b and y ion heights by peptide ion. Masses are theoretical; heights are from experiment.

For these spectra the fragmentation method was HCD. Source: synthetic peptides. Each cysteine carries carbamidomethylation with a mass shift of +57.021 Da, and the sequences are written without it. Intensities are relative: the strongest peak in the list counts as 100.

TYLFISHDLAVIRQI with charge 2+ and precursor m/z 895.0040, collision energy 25
(265.118,24%) "b(2)"
(378.202,42%) "b(3)"
(416.262,27%) "y(3)"
(525.271,41%) "b(4)"
(529.346,20%) "y(4)"
(576.330,8%) "y(10)++"
(628.414,17%) "y(5)"
(632.872,24%) "y(11)++"
(638.355,16%) "b(5)"
(699.451,21%) "y(6)"
(706.406,46%) "y(12)++"
(762.948,59%) "y(13)++"
(765.427,34%) "b(13)++"
(812.535,20%) "y(7)"
(829.457,31%) "b(14)++"
(862.446,10%) "b(7)"
(927.562,34%) "y(8)"
(977.473,19%) "b(8)"
(1064.621,37%) "y(9)"
(1090.557,18%) "b(9)"
(1151.653,100%) "y(10)"
(1161.594,15%) "b(10)"
(1260.662,17%) "b(11)"
(1264.737,34%) "y(11)"
(1373.746,8%) "b(12)"
(1411.806,16%) "y(12)"

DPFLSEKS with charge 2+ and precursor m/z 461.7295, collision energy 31
(106.050,12%) "y(1)"
(213.087,66%) "b(2)"
(234.145,74%) "y(2)"
(355.690,3%) "y(6)++"
(360.155,76%) "b(3)"
(363.187,21%) "y(3)"
(404.216,45%) "y(7)++"
(409.208,4%) "b(7)++"
(450.219,100%) "y(4)"
(473.239,12%) "b(4)"
(560.271,5%) "b(5)"
(563.304,82%) "y(5)"
(710.372,73%) "y(6)"
(807.425,5%) "y(7)"

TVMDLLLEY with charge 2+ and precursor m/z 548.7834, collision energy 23
(182.081,100%) "y(1)"
(201.123,15%) "b(2)"
(311.124,23%) "y(2)"
(424.208,15%) "y(3)"
(560.275,13%) "b(5)"
(673.359,33%) "b(6)"
(786.443,22%) "b(7)"
(915.486,18%) "b(8)"